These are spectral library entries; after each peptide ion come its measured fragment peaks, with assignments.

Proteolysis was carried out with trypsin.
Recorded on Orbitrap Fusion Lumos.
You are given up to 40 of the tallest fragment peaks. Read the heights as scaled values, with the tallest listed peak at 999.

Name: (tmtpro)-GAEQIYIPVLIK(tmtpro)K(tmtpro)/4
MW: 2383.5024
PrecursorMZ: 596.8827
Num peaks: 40
136.075 250 imm. Y
169.133 72 int(PV-CO)
197.128 83 int(PV)
226.817 30
230.169 27
249.159 28
281.661 57
290.174 34
305.214 33 cleaved tag
310.212 81 int(IPV)
345.690 104
388.287 27
402.232 77
433.272 115 b2
435.974 32 y6^3
442.314 130 y2^2
451.319 121 y1
498.856 193 y3^2
554.898 39
555.398 325 y4^2
562.314 176 b3
579.339 28
604.932 100 y5^2
652.957 105
653.458 999 y6^2
662.378 45 a4
689.370 46
690.373 766 b4
709.999 49 y7^2
775.462 55 a5
802.453 39
803.457 497 b5
855.598 36 int(PVLIK(tmtpro))
883.620 40 y2
938.523 30 a6
966.519 238 b6
1079.604 37 b7
1144.774 134
1148.780 61
1150.792 95
Chance of being right: 99%

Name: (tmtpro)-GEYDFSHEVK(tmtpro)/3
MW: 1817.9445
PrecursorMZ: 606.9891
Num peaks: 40
110.071 848 imm. H
221.084 463
225.043 796
226.826 526
230.170 209
239.095 982
267.108 127 int(HE)
295.102 220
299.061 523
305.214 295 cleaved tag
323.224 309
408.749 336 y4^2
442.272 408
451.320 994 y1
477.301 235
491.278 220 b2
508.278 142
550.389 952 y2
557.274 148
579.350 144
580.363 186
590.381 143
635.289 278 b8^2
647.404 287
654.340 188 b3
661.419 164 y3-H2O
679.431 711 y3
708.377 161
755.782 188
757.780 158
769.368 999 b4
776.447 472
816.491 197 y4
829.915 130
832.920 145
880.427 270
916.438 422 b5
985.463 295 b6-H2O
1003.468 528 b6
1052.093 169
Chance of being right: 99%